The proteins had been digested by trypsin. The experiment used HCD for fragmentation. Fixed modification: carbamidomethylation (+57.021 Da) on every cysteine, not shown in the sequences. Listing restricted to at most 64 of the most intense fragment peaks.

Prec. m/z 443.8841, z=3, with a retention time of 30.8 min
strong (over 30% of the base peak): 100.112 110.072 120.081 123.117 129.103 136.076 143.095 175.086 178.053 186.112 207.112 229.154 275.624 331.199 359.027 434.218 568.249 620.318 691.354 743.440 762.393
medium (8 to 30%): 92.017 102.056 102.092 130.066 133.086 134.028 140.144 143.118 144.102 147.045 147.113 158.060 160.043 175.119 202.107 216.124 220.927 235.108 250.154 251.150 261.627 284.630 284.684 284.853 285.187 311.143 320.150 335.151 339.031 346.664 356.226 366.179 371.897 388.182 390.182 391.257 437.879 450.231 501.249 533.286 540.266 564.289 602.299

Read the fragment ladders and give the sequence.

Precursor m/z 443.8841, charge 3+, neutral mass 1328.630 Da.

The y ladder begins at 19.018 (water plus a proton) and is read from the C-terminus:
y1 175.119: +156.101 = R
y2 335.151: +160.032 = C(+57.02)
y3 434.218: +99.067 = V
y4 533.286: +99.068 = V
y5 620.318: +87.032 = S
y6 691.354: +71.036 = A
y7 762.393: +71.039 = A
The gap from the last y ion to the whole peptide (MH+) is 567.24, which corresponds to an unresolved gap

These singly charged ions give only part of the sequence: [567.24 Da]AASVVCR.

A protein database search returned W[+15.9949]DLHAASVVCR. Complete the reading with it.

567.24 = W[+15.9949]DLH (calculated 567.244)
Total: 1328.630 Da calculated, 1328.630 Da from the precursor.

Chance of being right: 0.90
Annotated peaks:
* 175.119 = y1
* 335.151 = y2
* 434.218 = y3
* 533.286 = y4
* 620.318 = y5
* 691.354 = y6
* 762.393 = y7
* 450.231 = y8(2+)
* 564.289 = y10(2+)
* 568.249 = b4
* 284.630 = b4(2+)
* 320.150 = b5(2+)
* 275.624 = b4-H2O(2+)
* 311.143 = b5-H2O(2+)
* 346.664 = b6-H2O(2+)
* 390.182 = b7-H2O(2+)
* 175.086 = a1
* 437.879 = precursor-H2O(3+)
* 251.150 = int LH
* 366.179 = int DLH
* 110.072 = imm(H)